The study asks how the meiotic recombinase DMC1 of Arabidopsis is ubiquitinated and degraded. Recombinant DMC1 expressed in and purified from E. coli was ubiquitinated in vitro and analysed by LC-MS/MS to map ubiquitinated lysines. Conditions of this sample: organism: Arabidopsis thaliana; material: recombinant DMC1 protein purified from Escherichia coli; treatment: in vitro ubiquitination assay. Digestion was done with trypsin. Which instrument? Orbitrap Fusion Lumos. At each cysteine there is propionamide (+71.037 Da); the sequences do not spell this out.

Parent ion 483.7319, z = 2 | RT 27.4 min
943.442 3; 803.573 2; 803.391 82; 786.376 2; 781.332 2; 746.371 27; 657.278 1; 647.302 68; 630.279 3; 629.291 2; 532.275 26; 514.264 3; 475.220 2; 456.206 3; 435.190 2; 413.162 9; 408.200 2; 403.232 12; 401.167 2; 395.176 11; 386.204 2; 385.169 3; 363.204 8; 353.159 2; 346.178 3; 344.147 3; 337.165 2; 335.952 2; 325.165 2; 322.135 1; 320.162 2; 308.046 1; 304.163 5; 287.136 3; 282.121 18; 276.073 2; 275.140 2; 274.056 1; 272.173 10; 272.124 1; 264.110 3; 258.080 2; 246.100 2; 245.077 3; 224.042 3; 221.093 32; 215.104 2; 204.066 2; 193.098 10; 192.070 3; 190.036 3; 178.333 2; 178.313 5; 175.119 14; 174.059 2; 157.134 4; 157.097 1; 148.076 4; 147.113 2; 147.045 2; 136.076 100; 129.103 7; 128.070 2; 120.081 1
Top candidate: YGVDEVER
Estimated confidence: confident
Error: +4.0 ppm; Intensity explained: 76%; Bond coverage: 7 of 7; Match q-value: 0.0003; Observed mass: 965.449 Da; Residues whose order the peaks leave open: none
Fragment annotation: 175.12 = y1, 304.16 = y2, 403.23 = y3, 532.28 = y4, 647.30 = y5, 746.37 = y6, 803.39 = y7, 221.09 = b2, 320.16 = b3, 435.19 = b4, 287.14 = y2-NH3, 386.20 = y3-NH3, 514.26 = y4-H2O, 629.29 = y5-H2O, 630.28 = y5-NH3, 193.10 = a2, 475.22 = prec-NH3 2+, 129.10 = GV-CO internal, 157.10 = GV internal, 215.10 = VD internal, 245.08 = DE internal, 272.12 = GVD internal, 344.15 = VDE internal, 401.17 = GVDE internal, 136.08 = imm(Y)